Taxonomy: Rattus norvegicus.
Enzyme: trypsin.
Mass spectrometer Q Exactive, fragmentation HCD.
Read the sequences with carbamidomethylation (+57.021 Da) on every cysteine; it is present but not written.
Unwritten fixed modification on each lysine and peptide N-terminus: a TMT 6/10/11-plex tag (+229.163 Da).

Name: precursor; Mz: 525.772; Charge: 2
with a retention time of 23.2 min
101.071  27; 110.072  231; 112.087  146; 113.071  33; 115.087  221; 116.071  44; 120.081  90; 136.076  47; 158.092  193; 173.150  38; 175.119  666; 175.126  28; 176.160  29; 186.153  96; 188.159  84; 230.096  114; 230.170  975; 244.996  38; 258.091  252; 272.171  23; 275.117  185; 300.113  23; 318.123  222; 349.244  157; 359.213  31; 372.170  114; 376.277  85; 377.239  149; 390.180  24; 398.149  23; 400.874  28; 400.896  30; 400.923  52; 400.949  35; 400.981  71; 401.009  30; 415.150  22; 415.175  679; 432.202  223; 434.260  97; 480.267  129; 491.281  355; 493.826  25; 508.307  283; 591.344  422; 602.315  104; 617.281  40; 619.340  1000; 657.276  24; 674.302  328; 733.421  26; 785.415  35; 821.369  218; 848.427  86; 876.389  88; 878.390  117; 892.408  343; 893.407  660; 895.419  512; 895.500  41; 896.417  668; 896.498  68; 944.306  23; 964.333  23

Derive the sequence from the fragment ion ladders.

Precursor neutral mass is 1049.529 Da (m/z 525.772, charge state 2+).

Series: y; read from: C-terminus; start: water plus a proton (19.018):
y1 175.119: +156.101 = R
y3 432.202: +257.083 = a gap that may be C(+57.02) + P, or E + Q (this step gives no order)
y5 617.281: +185.079 = a gap that may be A + N, or G + Q (this step gives no order)
y6 674.302: +57.021 = G
Between the last y ion and the whole peptide (MH+): 376.23 = F with the terminal +229.16

Here is the b series, read from the N-terminus and starting from a proton (1.007):
b1 377.239: +376.232 = F with the terminal +229.16
b2 434.260: +57.021 = G
b3 491.281: +57.021 = G
b4 619.340: +128.059 = Q
Remaining mass between the last b ion and MH+ - H2O: 413.19 = a gap, left open

These steps get as far as FGGQ(257.083 Da)R, leaving the gaps open.

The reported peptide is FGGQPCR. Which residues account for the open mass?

Gap 257.083 -> PC(cam) (257.083)
Total: 1049.528 Da calculated, 1049.529 Da from the precursor.

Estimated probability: 0.95
Fragment ions:
  175.119 y1
  432.202 y3
  617.281 y5
  674.302 y6
  377.239 b1
  434.260 b2
  491.281 b3
  619.340 b4
  158.092 y1-NH3
  318.123 y2-NH3
  415.175 y3-NH3
  657.276 y6-NH3
  602.315 b4-NH3
  349.244 a1
  591.344 a4
  101.071 Imm-Q
  112.087 Imm-R-NH3
  120.081 Imm-F
  230.170 intact tag